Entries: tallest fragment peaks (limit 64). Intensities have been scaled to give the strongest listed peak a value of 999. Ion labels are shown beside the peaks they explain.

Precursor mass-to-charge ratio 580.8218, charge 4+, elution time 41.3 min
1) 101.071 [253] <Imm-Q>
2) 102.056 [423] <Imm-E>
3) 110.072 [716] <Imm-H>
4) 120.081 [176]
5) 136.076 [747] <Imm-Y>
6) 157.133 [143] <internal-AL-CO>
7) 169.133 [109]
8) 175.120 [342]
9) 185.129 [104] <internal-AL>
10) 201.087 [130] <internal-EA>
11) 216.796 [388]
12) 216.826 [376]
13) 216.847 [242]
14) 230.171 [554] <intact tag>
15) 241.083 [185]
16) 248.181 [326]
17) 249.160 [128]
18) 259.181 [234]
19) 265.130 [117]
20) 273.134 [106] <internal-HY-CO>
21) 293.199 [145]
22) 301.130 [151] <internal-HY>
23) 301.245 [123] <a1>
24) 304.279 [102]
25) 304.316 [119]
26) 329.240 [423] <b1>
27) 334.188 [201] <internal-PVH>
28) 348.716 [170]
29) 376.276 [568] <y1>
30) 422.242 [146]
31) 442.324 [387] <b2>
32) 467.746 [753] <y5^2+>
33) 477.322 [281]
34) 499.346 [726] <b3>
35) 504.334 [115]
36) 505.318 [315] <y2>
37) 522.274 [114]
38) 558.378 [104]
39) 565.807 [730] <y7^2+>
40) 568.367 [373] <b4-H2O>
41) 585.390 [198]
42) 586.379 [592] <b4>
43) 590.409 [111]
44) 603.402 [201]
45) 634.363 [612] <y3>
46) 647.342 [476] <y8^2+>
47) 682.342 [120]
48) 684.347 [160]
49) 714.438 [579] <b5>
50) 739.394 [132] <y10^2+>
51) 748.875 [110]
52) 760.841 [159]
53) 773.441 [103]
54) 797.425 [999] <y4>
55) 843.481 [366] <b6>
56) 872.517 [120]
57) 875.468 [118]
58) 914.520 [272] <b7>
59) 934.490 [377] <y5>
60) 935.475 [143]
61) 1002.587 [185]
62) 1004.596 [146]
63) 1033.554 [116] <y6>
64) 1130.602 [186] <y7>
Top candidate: [TMT6plex]-VLGSQEALYPVHYEEK[TMT6plex] (99%)
Modified residues: a TMT 6/10/11-plex tag on the N-terminus and a TMT 6/10/11-plex tag on K16 | Explained intensity: 69% | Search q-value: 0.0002 | Residues whose order the peaks leave open: none

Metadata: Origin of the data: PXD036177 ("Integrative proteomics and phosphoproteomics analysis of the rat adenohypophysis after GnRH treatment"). Sample species: Rattus norvegicus. The digestion used trypsin. Run on Q Exactive HF, fragmented with HCD.